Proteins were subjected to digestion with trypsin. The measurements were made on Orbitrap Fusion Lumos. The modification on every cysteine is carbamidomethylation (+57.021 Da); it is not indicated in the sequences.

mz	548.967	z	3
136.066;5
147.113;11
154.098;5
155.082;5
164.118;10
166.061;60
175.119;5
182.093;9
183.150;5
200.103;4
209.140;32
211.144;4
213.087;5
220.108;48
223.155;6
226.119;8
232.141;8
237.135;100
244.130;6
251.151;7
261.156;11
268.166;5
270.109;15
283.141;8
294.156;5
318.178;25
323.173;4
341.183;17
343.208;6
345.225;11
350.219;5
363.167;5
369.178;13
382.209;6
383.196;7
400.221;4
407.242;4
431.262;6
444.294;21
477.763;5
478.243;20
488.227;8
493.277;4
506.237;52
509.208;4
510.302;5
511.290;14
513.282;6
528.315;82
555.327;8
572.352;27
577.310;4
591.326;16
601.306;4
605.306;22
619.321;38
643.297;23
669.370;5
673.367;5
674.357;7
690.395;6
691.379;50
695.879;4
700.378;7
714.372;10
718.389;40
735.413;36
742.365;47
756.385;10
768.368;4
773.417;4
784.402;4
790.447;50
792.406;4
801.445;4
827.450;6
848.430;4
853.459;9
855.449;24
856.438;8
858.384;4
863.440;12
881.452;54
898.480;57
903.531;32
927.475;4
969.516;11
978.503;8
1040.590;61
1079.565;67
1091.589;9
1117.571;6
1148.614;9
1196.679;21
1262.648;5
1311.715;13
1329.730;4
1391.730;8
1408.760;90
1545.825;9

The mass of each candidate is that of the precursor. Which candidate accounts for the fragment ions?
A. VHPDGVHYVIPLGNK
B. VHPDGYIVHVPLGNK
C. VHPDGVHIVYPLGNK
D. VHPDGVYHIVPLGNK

VHPDGVHIVYPLGNK, option C. The counts of b and y ions that match are 17 for A, 14 for B, 21 for C and 16 for D.

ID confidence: 0.99
Explained peaks: y1 147.113 | int. PL-CO 183.150 | a2 209.140 | int. PL 211.144 | int. PD 213.087 | int. HI-CO 223.155 | b2 237.135 | y2-NH3 244.130 | int. HI 251.151 | y2 261.156 | int. PLG 268.166 | int. PDG 270.109 | int. GVH 294.156 | y3 318.178 | int. VHI 350.219 | int. PDGV 369.178 | int. PLGN 382.209 | int. GVHI 407.242 | y4 431.262 | b9^2 477.763 | a5 478.243 | b5-H2O 488.227 | b5 506.237 | y5-NH3 511.290 | int. HIVY 513.282 | y5 528.315 | a6 577.310 | b6 605.306 | int. PDGVHI 619.321 | y6-NH3 674.357 | y6 691.379 | y13-H2O^2 695.879 | a7 714.372 | b7 742.365 | y14^2 773.417 | y7 790.447 | a8 827.450 | b8 855.449 | y8 903.531 | y9 1040.590 | b10 1117.571 | y11 1196.679 | y12 1311.715 | y13-NH3 1391.730 | y13 1408.760 | y14 1545.825